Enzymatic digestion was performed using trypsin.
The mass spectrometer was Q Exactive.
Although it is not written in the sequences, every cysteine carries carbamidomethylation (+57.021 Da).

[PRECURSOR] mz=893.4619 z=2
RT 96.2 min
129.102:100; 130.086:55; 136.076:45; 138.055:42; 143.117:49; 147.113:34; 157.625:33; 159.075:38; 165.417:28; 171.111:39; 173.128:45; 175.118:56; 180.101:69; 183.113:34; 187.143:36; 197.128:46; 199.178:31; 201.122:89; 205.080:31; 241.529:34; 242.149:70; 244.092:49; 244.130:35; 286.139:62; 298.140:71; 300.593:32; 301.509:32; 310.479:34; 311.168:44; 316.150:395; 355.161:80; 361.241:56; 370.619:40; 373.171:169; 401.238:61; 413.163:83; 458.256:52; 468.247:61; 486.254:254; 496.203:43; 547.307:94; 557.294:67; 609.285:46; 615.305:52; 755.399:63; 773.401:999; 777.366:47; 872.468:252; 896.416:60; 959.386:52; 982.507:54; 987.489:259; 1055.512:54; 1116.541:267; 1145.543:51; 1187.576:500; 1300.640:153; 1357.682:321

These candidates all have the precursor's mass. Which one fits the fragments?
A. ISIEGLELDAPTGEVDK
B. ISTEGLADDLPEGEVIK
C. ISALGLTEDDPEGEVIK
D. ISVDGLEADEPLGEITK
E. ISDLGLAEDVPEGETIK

E, ISDLGLAEDVPEGETIK. The counts of b and y ions that match are 2 for A, 2 for B, 2 for C, 4 for D and 12 for E.

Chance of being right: 99%
Marked peaks: y1-H2O (129.102) | y1-NH3 (130.086) | internal LG-CO (143.117) | y1 (147.113) | internal LG (171.111) | a2 (173.128) | b2-H2O (183.113) | internal VP (197.128) | b2 (201.122) | internal GLA (242.149) | internal DLG (286.139) | b3-H2O (298.140) | b3 (316.150) | y3 (361.241) | internal SDLG (373.171) | internal PEGE (413.163) | a5 (458.256) | b5-H2O (468.247) | b5 (486.254) | y5 (547.307) | y7 (773.401) | y8 (872.468) | y9 (987.489) | y10 (1116.541) | y11 (1187.576) | y13 (1357.682)